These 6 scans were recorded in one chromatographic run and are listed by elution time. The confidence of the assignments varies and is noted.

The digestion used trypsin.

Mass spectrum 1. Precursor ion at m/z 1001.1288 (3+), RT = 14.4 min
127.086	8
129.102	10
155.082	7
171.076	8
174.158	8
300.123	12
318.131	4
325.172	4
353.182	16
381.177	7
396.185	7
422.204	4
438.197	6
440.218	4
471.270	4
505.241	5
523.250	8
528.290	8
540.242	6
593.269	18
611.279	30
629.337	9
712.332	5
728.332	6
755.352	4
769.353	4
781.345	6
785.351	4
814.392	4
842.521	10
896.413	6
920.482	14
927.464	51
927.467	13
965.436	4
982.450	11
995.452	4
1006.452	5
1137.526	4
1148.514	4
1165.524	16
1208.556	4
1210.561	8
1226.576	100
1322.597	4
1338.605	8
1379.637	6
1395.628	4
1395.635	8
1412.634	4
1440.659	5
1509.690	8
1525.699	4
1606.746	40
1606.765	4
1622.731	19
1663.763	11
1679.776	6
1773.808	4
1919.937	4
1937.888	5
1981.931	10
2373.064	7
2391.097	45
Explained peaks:
y5 471.270
y6 +G 528.290
y7 +T 629.337
y10 +P(+15.99)GQ 927.464
y13 +P(+15.99)GE 1226.576
y15 +GE 1412.634
y16 +P 1509.690
y16^2+ 755.352
y17 +P 1606.746
y18 +G 1663.763
y19^2+ +Q 896.413
y25 2391.097
b2 +GP 155.082
b5 +P(+15.99)GA 396.185
b7 +SG 540.242
b8 +A 611.279
b10 +P(+15.99)G 781.345
b12 +PQ 1006.452
b14 +GF 1210.561
b15 +Q 1338.605
b16 +G 1395.628
b26 2373.064
y13-H2O 1208.556
y19-H2O 1773.808
b8-H2O 593.269
a2 127.086
parent-NH3^3+ 995.452
internal-P(+15.99)G 171.076
internal-PPGE 381.177
Peptide call: GPP(+15.99)GASGAP(+15.99)GPQGFQGPPGEP(+15.99)GEP(+15.99)GQTGPAGAR
How sure: 0.70
Could also be: GP(+15.99)PGASGAP(+15.99)GPQGFQGPPGEP(+15.99)GEP(+15.99)GQTGPAGAR, 0.05; something unlisted, 0.25
These differ only in where the modification sits.

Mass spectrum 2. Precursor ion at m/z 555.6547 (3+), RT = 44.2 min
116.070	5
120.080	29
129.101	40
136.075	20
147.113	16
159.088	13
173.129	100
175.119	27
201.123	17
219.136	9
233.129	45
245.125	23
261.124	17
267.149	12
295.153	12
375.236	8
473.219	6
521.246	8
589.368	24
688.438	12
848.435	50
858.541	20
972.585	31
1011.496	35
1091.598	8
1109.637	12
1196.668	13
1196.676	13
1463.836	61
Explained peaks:
y1 +R 175.119
y3 +SL 375.236
y5 +TL 589.368
y6 +V 688.438
y8 +GL 858.541
y9 +N 972.585
y10 +H 1109.637
y11 +S 1196.676
y14 +GPL 1463.836
b2 +SI 201.123
a2 173.129
Peptide call: SIGPLSHNGLVTLSLR isolated at M+1
How sure: 0.99
Could also be: none close
Residues the ladder does not order: S1-I2, G3-L5, G9-L10, T12-L13, S14-L15

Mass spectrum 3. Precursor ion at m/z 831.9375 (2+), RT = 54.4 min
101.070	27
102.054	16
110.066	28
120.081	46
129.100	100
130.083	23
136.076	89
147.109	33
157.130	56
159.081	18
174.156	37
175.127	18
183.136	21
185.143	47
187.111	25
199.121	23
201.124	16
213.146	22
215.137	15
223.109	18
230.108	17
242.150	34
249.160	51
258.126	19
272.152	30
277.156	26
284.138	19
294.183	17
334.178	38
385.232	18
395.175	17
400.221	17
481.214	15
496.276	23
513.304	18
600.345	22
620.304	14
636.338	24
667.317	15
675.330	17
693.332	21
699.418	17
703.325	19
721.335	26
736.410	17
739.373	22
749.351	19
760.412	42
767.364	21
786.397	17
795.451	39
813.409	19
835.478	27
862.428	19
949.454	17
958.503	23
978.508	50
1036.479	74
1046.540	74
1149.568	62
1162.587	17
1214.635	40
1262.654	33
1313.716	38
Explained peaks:
y7 862.428
y8 +S 949.454
y9 +S 1036.479
y10 +I 1149.568
y11 +L 1262.654
b4 400.221
b5 +L 513.304
b5-NH3 496.276
immonium Q 101.070
Peptide call: SALQLISSLESEEQK isolated at M+1
How sure: 0.90
Could also be: none close
Residues the ladder does not order: S1-Q4, L9-K15

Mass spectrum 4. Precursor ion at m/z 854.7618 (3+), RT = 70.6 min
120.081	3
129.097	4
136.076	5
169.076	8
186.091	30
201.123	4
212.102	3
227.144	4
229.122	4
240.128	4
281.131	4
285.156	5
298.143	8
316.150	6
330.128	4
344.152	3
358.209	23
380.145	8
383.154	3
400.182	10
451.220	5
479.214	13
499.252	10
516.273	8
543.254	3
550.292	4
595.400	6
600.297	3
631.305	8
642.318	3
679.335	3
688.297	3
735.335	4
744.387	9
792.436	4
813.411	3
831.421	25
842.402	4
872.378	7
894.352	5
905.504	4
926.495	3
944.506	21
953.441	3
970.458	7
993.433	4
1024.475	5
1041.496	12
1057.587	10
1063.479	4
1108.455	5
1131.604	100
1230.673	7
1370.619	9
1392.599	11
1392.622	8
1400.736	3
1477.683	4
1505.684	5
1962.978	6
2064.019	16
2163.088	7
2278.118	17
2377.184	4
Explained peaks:
y3 +PNK 358.209
y5 +GT 516.273
y6 +D 631.305
y7 +L 744.387
y8 +S 831.421
y9 +L 944.506
y10 +L 1057.587
y18 1962.978
y19 +T 2064.019
y20 +V 2163.088
y21 +D 2278.118
y22 +V 2377.184
b3 +ANV 285.156
b4 +D 400.182
b5 +V 499.252
b6 +T 600.297
b8 +NQ 842.402
b9 +Q 970.458
b10 +A 1041.496
b13 +VD(+21.98)D 1392.599
b14 +L 1505.684
y8-H2O 813.411
y9-H2O 926.495
b4-NH3 383.154
b9-NH3 953.441
b10-NH3 1024.475
a14 1477.683
internal-VT 201.123
internal-PN 212.102
internal-DVT 316.150
internal-D(+21.98)DLL 479.214
Peptide call: ANVDVTNQQAVDDLLLSLDGTPNK with a sodium ion in place of a proton (+21.982 Da) (unlocalised)
How sure: 0.90
Could also be: none close

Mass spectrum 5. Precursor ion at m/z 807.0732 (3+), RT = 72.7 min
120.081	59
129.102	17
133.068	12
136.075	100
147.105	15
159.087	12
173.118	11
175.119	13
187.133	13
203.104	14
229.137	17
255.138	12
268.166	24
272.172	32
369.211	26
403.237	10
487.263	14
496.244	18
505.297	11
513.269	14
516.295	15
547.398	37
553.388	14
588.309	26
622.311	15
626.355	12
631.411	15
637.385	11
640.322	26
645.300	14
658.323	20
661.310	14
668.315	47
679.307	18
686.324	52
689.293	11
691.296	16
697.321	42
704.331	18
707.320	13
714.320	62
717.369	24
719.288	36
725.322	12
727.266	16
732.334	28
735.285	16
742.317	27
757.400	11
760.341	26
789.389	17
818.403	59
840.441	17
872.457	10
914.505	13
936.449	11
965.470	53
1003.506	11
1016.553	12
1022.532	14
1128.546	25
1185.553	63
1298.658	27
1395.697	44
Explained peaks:
y1 +R 175.119
y2 +P 272.172
y4 +SQ 487.263
y5 +T 588.309
y7 +TE 818.403
y8 +F 965.470
y9 +Y 1128.546
y10 +G 1185.553
y12 +PL 1395.697
b5 513.269
b6 +L 626.355
b7 +M 757.400
b5-NH3 496.244
b8-H2O 840.441
b9-H2O 1003.506
internal-PLG 268.166
immonium F 120.081
immonium Y 136.075
Peptide call: QADVVLMTYPLGYFTETSQPR isolated at M+3
How sure: 0.99
Could also be: none close
Residues the ladder does not order: Q1-V5, T8-Y9, P10-L11, T15-E16, S18-Q19

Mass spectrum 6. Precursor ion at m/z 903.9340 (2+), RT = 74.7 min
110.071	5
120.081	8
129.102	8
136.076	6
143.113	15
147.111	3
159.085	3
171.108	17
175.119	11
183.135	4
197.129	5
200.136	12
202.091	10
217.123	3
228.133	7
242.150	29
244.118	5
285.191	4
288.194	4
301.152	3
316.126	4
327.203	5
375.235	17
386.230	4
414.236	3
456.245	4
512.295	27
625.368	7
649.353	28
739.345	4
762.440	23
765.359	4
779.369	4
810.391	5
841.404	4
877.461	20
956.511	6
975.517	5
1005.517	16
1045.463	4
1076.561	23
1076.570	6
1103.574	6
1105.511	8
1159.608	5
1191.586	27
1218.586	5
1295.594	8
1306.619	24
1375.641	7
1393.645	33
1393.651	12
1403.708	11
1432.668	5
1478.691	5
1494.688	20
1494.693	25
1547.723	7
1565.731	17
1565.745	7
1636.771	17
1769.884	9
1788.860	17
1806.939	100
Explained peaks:
y1 +R 175.119
y3 +SI 375.235
y4 +H 512.295
y5 +H 649.353
y6 +I 762.440
y7 +D 877.461
y8 +Q 1005.517
y9 +A 1076.561
y10 +D 1191.586
y11 +D 1306.619
y12 +S 1393.645
y13 +T 1494.693
y14 +A 1565.731
y15 +A 1636.771
b3 +GLA 242.150
b5 +AT 414.236
b13 1295.594
y12-H2O 1375.641
y13-NH3^2+ 739.345
y14-H2O 1547.723
immonium H 110.071
Peptide call: GLAATSDDAQDIHHSIR
How sure: 0.90
Could also be: none close
Residues the ladder does not order: G1-L2, S15-I16